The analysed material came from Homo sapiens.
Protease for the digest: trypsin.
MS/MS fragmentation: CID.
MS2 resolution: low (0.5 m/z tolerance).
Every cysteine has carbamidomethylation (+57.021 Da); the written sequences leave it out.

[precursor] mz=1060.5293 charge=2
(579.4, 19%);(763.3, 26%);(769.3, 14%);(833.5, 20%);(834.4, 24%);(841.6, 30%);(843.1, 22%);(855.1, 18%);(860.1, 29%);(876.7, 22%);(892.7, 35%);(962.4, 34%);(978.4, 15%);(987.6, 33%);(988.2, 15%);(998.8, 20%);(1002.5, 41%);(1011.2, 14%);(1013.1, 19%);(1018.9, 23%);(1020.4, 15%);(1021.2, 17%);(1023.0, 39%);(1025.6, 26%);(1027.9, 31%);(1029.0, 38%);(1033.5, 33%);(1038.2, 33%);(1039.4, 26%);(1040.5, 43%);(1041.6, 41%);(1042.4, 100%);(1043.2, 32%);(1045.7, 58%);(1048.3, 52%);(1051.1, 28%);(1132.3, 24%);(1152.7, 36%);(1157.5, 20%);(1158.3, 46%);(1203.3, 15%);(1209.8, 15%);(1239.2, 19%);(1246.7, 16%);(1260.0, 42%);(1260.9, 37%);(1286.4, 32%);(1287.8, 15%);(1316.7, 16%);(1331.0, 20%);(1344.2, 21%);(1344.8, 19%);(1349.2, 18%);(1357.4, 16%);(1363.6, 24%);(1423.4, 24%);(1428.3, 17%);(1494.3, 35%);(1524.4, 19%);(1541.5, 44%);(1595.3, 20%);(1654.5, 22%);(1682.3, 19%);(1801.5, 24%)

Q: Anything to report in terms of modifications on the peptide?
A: Yes, it is modified: oxidation on M18.

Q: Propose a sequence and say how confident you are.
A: NPDEAVAYGAAVQAAILM[+15.9949]GDK, probability 99%

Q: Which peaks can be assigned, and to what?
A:
* 763.3 = y7
* 834.4 = y8
* 962.4 = y9
* 1132.3 = y11
* 1203.3 = y12
* 1423.4 = y14
* 1494.3 = y15
* 860.1 = b8
* 988.2 = b10
* 1158.3 = b12
* 1286.4 = b13
* 1357.4 = b14
* 1428.3 = b15
* 1541.5 = b16
* 1654.5 = b17
* 1801.5 = b18
* 843.1 = b8-NH3
* 1524.4 = b16-NH3

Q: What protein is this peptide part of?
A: Heat shock 70 kDa protein 1-like (HSPA1L, P34931), residues 366 to 386 (other genes whose proteins hold it: 1).

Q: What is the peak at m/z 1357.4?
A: At m/z 1357.4 the ion is b14, which denotes the first 14 residues (NPDEAVAYGAAVQA), charge 1+.

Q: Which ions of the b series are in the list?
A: b8, b10, b12, b13, b14, b15, b16, b17 and b18.